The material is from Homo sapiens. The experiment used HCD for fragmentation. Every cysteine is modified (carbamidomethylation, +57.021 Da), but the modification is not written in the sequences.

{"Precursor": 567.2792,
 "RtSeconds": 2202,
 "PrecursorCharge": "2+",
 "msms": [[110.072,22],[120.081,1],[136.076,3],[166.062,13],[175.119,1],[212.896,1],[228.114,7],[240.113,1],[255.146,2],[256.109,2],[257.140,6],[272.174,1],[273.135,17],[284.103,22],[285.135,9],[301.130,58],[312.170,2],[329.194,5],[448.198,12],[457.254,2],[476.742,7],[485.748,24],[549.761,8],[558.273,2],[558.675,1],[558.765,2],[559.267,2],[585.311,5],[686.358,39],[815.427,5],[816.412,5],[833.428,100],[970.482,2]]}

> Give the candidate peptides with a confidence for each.
YHFTQQGPR
Probability correct: 99%
Alternative assignments: none

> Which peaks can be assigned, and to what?
110.072 -> imm(H), 120.081 -> imm(F), 136.076 -> imm(Y), 175.119 -> y1, 255.146 -> y2-NH3, 257.140 -> int HF-CO, 272.174 -> y2, 273.135 -> a2, 285.135 -> int HF, 301.130 -> b2, 312.170 -> y3-NH3, 329.194 -> y3, 448.198 -> b3, 457.254 -> y4, 476.742 -> y8-H2O(2+), 485.748 -> y8(2+), 558.273 -> precursor-H2O(2+), 558.765 -> precursor-NH3(2+), 559.267 -> precursor-NH3(2+) isotope, 585.311 -> y5, 686.358 -> y6, 833.428 -> y7, 970.482 -> y8

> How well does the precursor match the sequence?
Calc. m/z 567.2780, error +2.2 ppm.

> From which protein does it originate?
Tropomodulin-1 (TMOD1, P28289), residues 317 to 325; the same sequence is also encoded elsewhere (other genes: 1).

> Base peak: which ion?
m/z 833.428 is due to y7, that is, the last 7 residues (FTQQGPR), charge 1+.